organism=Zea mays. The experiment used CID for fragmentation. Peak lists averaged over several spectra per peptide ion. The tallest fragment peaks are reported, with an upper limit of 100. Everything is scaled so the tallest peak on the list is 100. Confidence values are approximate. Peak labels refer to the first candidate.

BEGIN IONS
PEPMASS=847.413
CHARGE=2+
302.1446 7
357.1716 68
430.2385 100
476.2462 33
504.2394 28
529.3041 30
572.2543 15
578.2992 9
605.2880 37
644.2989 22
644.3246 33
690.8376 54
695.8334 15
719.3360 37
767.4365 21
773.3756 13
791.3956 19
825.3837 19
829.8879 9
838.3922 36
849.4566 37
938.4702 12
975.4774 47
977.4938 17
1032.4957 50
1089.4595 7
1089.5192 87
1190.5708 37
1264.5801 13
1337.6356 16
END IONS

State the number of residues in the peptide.
Its length is 17 residues.

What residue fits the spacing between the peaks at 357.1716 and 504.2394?
The residue matching the gap of 147.0678 is phenylalanine (F), residue mass 147.0684.

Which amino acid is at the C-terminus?
Arginine, i.e. R.

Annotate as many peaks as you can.
y4 430.2385; y5 529.3041; y6 644.3246; y7 791.3956; y9 975.4774; y10 1032.4957; y11 1089.5192; y12 1190.5708; y13 1337.6356; b4 357.1716; b5 504.2394; b6 605.2880; b8 719.3360; b13 1264.5801; y7-18 773.3756; y14-18^2 695.8334; b7-18 644.2989; a5 476.2462; precursor-18^2 838.3922

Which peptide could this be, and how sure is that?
{"DAVAFTGGPSFDVPTGR": "99%"}

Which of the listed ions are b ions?
b4, b5, b6, b8 and b13.

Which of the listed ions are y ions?
y4, y5, y6, y7, y9, y10, y11, y12 and y13.